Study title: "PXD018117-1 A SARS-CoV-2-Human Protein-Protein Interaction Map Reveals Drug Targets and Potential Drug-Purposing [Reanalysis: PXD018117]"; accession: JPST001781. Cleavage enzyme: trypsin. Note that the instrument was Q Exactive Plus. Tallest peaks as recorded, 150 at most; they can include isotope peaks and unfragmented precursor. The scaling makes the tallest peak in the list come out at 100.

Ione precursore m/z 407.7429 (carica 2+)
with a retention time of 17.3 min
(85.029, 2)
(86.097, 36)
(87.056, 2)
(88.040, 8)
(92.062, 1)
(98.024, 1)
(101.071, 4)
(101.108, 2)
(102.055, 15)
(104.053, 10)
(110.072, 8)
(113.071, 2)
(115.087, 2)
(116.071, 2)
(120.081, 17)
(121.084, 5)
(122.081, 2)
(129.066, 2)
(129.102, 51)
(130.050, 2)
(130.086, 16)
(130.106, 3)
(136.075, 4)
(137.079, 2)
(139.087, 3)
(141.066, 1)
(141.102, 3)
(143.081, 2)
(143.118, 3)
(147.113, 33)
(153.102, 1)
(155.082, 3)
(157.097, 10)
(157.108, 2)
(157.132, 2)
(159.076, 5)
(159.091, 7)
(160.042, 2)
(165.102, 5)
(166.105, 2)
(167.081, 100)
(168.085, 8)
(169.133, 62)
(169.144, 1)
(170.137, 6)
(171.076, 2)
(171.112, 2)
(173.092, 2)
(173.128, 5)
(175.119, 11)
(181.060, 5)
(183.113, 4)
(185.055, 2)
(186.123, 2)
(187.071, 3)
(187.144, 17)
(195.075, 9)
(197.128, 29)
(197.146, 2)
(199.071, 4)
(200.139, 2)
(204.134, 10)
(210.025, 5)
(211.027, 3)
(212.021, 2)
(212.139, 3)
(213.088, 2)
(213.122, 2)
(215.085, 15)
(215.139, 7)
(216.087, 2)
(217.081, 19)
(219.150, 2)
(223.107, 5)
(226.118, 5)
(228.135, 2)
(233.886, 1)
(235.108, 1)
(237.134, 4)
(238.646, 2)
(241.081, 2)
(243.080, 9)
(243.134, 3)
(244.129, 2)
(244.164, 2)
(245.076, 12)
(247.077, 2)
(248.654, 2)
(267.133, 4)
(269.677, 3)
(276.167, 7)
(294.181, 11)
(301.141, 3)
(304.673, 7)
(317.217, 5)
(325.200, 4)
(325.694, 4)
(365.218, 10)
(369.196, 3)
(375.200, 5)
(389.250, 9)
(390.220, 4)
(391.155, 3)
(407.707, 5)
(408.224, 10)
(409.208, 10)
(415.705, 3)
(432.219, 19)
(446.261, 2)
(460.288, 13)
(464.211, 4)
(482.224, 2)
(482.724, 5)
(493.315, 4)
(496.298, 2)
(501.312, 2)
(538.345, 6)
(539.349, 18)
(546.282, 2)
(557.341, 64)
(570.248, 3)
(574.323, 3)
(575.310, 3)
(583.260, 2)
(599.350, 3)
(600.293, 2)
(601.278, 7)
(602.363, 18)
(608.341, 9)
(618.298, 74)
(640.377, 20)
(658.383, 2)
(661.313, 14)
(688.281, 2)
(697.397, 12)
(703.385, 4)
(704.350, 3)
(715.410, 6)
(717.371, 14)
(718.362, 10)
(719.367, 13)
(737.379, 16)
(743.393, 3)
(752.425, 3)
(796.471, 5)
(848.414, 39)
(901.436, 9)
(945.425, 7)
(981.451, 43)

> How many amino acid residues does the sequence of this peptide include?
8 residues.

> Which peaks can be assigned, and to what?
175.119 y1 +R, 276.167 y2 +T, 389.250 y3 +I, 460.288 y4 +A, 557.341 y5 +P, 658.383 y6 +T, 715.410 y7 +G, 157.097 b2 +VG, 640.377 b7, 157.108 y1-H2O, 697.397 y7-H2O, 139.087 b2-H2O, 129.102 a2, 86.097 imm L/I, 130.106 a2+i

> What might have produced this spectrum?
1. VGTPAITR (secure, 99%)

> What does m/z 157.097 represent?
m/z 157.097: b2, the first 2 residues (VG), charge 1+.

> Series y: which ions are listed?
y1, y2, y3, y4, y5, y6 and y7.

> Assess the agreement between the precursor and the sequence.
Against the calculated m/z of 407.7427, the error is +0.5 ppm.

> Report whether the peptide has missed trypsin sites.
None.